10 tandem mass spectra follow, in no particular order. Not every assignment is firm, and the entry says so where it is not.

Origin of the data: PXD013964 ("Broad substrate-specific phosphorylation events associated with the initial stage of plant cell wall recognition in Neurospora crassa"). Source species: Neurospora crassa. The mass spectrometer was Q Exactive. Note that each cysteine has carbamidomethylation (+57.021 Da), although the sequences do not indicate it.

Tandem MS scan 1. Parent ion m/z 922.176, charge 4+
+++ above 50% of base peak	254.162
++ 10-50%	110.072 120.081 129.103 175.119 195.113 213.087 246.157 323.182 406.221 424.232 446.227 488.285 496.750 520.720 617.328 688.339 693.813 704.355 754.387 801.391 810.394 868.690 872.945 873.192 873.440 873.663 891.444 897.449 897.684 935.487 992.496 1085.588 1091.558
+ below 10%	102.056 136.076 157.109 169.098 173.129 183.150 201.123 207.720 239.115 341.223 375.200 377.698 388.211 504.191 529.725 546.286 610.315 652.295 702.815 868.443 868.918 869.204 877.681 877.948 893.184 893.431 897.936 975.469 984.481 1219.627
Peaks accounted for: none made
Leading candidate: no reliable match

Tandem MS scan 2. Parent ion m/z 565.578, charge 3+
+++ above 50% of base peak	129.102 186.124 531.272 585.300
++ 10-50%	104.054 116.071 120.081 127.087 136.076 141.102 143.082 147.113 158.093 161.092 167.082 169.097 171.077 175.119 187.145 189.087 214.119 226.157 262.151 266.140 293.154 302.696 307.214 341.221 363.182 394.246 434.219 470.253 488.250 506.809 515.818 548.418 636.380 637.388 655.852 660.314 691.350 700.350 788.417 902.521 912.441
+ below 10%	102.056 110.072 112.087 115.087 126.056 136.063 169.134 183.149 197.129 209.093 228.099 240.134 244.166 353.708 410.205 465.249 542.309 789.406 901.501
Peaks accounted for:
mz,ion
175.119,y1 +R
363.182,y3 +GM
434.219,y4 +A
531.272,y5 +P
266.140,y5^2+
660.314,y6 +E
788.417,y7 +K
901.501,y8 +L
189.087,b2 +ST
158.093,y1-17
542.309,y10-98^2+
171.077,b2-18
161.092,a2
102.056,Imm-E
104.054,Imm-M
112.087,Imm-R-17
789.406,y7 isotope
Leading candidate: STSS[+79.9663]AS[+79.9663]LLKEPAGMR
Assignment confidence: very low
Could also be: STS[+79.9663]SAS[+79.9663]LLKEPAGMR - very low; S[+79.9663]TSSAS[+79.9663]LLKEPAGMR - very low; ST[+79.9663]SSAS[+79.9663]LLKEPAGMR - very low
Localization is not certain.

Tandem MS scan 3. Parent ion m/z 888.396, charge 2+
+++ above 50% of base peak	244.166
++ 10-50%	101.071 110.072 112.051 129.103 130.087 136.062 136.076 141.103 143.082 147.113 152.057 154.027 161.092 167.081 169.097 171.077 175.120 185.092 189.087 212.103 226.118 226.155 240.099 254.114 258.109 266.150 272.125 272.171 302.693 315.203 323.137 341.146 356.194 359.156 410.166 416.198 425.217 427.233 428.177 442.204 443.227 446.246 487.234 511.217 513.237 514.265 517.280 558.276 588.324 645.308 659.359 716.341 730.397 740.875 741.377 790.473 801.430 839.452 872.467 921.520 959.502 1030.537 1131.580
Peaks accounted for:
mz,ion
147.113,y1 +K
244.166,y2 +P
315.203,y3 +A
446.246,y4 +M
517.280,y5 +A
588.324,y6 +A
659.359,y7 +A
730.397,y8 +A
801.430,y9 +A
872.467,y10 +A
959.502,y11 +S
1030.537,y12 +A
1131.580,y13 +T
189.087,b2 +TS
129.103,y1-18
130.087,y1-17
226.155,y2-18
171.077,b2-18
272.125,b3-98
359.156,b4-98
161.092,a2
Leading candidate: TST[+79.9663]SSTTASAAAAAAMAPK
Assignment confidence: very low
Could also be: TSTS[+79.9663]STTASAAAAAAMAPK - very low; TSTSS[+79.9663]TTASAAAAAAMAPK - very low; TS[+79.9663]TSSTTASAAAAAAMAPK - very low
Localization is not certain.

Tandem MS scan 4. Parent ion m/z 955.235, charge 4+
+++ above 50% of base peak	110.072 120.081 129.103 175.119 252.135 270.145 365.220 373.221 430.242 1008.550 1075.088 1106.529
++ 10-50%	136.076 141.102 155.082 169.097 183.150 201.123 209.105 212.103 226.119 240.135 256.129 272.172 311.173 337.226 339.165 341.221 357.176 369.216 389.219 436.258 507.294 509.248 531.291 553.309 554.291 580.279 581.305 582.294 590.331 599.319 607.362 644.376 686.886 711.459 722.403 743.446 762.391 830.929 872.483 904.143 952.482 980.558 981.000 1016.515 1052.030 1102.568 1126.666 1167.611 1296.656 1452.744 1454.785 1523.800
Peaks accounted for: none made
Leading candidate: unidentified

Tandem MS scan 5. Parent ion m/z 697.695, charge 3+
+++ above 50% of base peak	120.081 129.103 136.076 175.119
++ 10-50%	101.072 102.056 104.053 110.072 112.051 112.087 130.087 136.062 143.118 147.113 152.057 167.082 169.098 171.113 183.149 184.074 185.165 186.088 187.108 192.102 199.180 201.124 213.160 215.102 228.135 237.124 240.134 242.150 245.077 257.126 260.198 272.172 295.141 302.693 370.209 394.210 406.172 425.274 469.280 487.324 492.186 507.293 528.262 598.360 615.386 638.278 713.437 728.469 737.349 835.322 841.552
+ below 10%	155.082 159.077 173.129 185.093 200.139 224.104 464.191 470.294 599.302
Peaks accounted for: none made
Leading candidate: not identified

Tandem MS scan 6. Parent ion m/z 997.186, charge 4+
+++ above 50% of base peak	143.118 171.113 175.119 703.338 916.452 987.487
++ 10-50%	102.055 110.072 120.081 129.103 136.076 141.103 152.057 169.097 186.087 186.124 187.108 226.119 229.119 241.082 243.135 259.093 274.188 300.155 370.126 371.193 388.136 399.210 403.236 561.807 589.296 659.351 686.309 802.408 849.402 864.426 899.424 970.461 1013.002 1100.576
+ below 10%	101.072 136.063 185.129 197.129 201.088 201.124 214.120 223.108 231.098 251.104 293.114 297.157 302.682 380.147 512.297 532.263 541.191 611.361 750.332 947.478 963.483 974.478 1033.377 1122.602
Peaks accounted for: none made
Leading candidate: no reliable match

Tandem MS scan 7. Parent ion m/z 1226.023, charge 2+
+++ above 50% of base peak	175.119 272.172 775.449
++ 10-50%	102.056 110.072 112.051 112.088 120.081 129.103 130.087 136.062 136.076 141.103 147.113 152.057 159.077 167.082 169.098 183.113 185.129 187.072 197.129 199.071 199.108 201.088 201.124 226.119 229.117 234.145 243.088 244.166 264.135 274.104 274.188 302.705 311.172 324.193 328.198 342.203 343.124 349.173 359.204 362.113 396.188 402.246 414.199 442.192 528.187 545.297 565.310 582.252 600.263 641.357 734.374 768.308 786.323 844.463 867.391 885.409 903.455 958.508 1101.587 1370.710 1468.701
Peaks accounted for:
mz,ion
175.119,y1 +R
274.188,y2 +V
402.246,y3 +Q
565.310,y4 +Y
775.449,y6 +PI
1468.701,y12
274.104,b3 +SGE
844.463,y7-98
958.508,y8-98
1370.710,y12-98
343.124,b4-98
442.192,b5-98
600.263,b7-98
786.323,b9-98
102.056,Imm-E
112.088,Imm-R-17
136.076,Imm-Y
Leading candidate: SGES[+79.9663]VGTGEVPDSLNS[+79.9663]PIYQVR
Assignment confidence: moderate
Could also be: SGESVGT[+79.9663]GEVPDSLNS[+79.9663]PIYQVR - very low; S[+79.9663]GESVGTGEVPDSLNS[+79.9663]PIYQVR - very low
Localization is not certain.

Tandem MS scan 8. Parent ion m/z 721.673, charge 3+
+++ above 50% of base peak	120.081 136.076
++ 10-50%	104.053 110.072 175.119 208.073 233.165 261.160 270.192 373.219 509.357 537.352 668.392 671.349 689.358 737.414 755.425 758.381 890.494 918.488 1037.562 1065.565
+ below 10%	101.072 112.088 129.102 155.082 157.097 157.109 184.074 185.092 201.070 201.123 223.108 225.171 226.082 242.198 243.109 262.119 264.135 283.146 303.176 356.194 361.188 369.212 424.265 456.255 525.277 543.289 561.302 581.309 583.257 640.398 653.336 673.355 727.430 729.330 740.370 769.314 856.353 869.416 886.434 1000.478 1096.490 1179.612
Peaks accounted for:
mz,ion
175.119,y1 +R
373.219,y3 +PT
856.353,y8
270.192,b2 +RL
424.265,b4 +PG
537.352,b5 +I
668.392,b6 +M
755.425,b7 +S
918.488,b8 +Y
1065.565,b9 +F
157.109,y1-18
356.194,y3-17
456.255,y4-98
543.289,y5-98
671.349,y7-98
758.381,y8-98
886.434,y9-98
1000.478,y10-98
737.414,b7-18
369.212,b7-18^2+
242.198,a2
509.357,a5
640.398,a6
727.430,a7
890.494,a8
1037.562,a9
155.082,internal-PG
243.109,internal-NQ
262.119,internal-FN
101.072,Imm-Q
104.053,Imm-M
112.088,Imm-R-17
120.081,Imm-F
136.076,Imm-Y
Leading candidate: RLPGIMSYFNQSGAST[+79.9663]PTR
Assignment confidence: moderate
Could also be: RLPGIMSYFNQSGAS[+79.9663]TPTR - very low; RLPGIMSYFNQS[+79.9663]GASTPTR - very low
Localization is not certain.

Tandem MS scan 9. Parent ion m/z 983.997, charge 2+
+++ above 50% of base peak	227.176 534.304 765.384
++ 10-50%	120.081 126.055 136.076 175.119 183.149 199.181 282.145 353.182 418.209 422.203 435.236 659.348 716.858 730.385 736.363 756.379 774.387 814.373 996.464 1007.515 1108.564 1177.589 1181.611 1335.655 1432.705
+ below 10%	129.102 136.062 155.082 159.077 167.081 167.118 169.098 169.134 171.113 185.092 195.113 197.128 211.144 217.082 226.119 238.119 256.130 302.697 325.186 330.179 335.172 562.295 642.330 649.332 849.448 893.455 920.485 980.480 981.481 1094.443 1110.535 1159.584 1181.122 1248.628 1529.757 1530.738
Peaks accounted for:
mz,ion
175.119,y1 +R
435.236,y3 +PY
534.304,y4 +V
649.332,y5 +D
736.363,y6 +S
849.448,y7 +L
920.485,y8 +A
1007.515,y9 +S
1108.564,y10 +T
814.373,y15^2+
227.176,b2 +LL
418.209,y3-17
1177.589,y11-98
1248.628,y12-98
1335.655,y13-98
1432.705,y14-98
716.858,y14-98^2+
1529.757,y15-98
765.384,y15-98^2+
199.181,a2
159.077,internal-SA
167.081,internal-PS-18
167.118,internal-PP-28
169.134,internal-VP-28
183.149,internal-LP-28
185.092,internal-PS
195.113,internal-PP
197.128,internal-VP
211.144,internal-LP
238.119,internal-PSA-18
256.130,internal-PSA
282.145,internal-PPS
353.182,internal-PPSA
136.076,Imm-Y
1530.738,y15-98 isotope
Leading candidate: LLLPPSAS[+79.9663]TSALSDVPYR
Assignment confidence: high

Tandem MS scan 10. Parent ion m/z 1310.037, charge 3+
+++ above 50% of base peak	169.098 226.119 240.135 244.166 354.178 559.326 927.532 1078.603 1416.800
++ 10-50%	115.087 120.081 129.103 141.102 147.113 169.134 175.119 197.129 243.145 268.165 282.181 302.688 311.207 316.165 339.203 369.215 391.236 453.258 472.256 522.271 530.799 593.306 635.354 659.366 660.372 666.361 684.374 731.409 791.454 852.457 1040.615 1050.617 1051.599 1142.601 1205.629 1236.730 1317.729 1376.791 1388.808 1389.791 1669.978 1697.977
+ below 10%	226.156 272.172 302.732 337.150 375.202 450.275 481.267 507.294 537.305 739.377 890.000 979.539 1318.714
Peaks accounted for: none made
Leading candidate: unknown